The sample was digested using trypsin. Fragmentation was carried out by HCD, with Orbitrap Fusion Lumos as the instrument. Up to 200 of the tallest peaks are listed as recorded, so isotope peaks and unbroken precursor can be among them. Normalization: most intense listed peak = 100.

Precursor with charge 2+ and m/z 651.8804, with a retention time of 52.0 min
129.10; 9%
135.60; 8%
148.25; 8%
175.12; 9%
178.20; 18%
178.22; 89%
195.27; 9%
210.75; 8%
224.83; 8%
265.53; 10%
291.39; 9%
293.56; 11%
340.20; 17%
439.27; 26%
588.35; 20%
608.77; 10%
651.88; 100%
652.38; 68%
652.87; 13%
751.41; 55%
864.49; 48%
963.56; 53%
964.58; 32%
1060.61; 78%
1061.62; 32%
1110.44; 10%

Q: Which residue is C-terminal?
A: Arginine (R)

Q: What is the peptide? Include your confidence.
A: K(+114.04)PVIYLSAAAR
Probability correct: 0.99

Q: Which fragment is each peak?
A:
- 651.88: prec^2
- 1060.61: y(10)
- 652.38: prec^2 iso1
- 751.41: y(7)
- 963.56: y(9)
- 864.49: y(8)
- 1061.62: y(10) iso1
- 439.27: b(3)
- 588.35: y(6)
- 340.20: b(2)
- 175.12: y(1)

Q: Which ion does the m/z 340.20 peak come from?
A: The ion observed at m/z 340.20 is b(2). It represents the first 2 residues (KP), charge 1+.

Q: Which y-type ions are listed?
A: y1, y6, y7, y8, y9 and y10.

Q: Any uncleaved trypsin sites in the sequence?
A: It has none.

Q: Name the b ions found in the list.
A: b2 and b3.